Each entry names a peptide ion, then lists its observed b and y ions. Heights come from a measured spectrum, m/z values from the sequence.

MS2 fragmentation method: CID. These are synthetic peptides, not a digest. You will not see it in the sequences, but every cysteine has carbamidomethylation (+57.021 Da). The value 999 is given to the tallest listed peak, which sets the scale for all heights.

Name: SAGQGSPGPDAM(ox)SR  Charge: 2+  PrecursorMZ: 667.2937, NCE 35
344.16	30	b4+
401.18	10	b5+
409.19	20	y3+
423.69	30	y8++
480.22	40	y4+
488.21	120	b6+
559.75	20	y11++
588.26	210	y12++
642.28	10	b8+
692.30	40	y6+
749.32	50	y7+
846.38	999	y8+
854.36	30	b10+
925.40	10	b11+
933.41	80	y9+
990.43	160	y10+
1072.44	10	b12+

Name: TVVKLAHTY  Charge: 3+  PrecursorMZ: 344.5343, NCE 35
201.12	120	b2+
283.13	20	y2+
302.66	20	y5++
366.71	10	y6++
375.24	10	b7++
416.24	999	y7++
425.76	20	b8++
465.77	150	y8++
604.31	40	y5+

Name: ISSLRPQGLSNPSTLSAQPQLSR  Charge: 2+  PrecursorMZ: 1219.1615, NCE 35
375.24	13	y3+
503.29	13	y4+
557.34	278	b5+
600.35	405	y5+
625.85	38	b12++
654.39	13	b6+
728.40	89	y6+
782.45	89	b7+
799.44	152	y7+
828.44	13	y16++
839.47	76	b8+
855.46	13	b17++
886.47	316	y8+
892.47	25	y17++
919.49	25	b18++
940.99	38	y18++
952.56	89	b9+
968.02	13	b19++
999.56	228	y9+
1019.05	51	y19++
1032.05	25	b20++
1039.59	89	b10+
1075.59	126	y20++
1088.59	38	b21++
1100.61	139	y10+
1119.10	126	y21++
1132.11	25	b22++
1153.63	557	b11+
1162.62	51	y22++
1187.64	215	y11+
1250.69	25	b12+
1284.69	999	y12+
1337.72	76	b13+
1398.73	202	y13+
1438.76	89	b14+
1485.77	240	y14+
1551.85	177	b15+
1598.85	76	y15+
1638.88	126	b16+
1655.87	228	y16+
1709.92	152	b17+
1783.93	13	y17+
1837.98	544	b18+
1880.98	632	y18+

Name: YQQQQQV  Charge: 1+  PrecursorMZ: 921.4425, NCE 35
292.13	40	b2+
374.20	70	y3+
420.19	80	b3+
502.26	120	y4+
548.25	320	b4+
630.32	290	y5+
676.30	709	b5+
758.38	40	y6+
804.36	999	b6+

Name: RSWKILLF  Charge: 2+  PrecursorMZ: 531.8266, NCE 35
166.09	166	y1+
244.14	21	b2+
279.17	229	y2+
336.20	62	b5++
392.25	62	y3+
392.75	500	b6++
430.22	229	b3+
449.29	999	b7++
453.78	146	y7++
505.34	62	y4+
558.31	208	b4+
671.40	541	b5+
784.48	479	b6+
897.57	375	b7+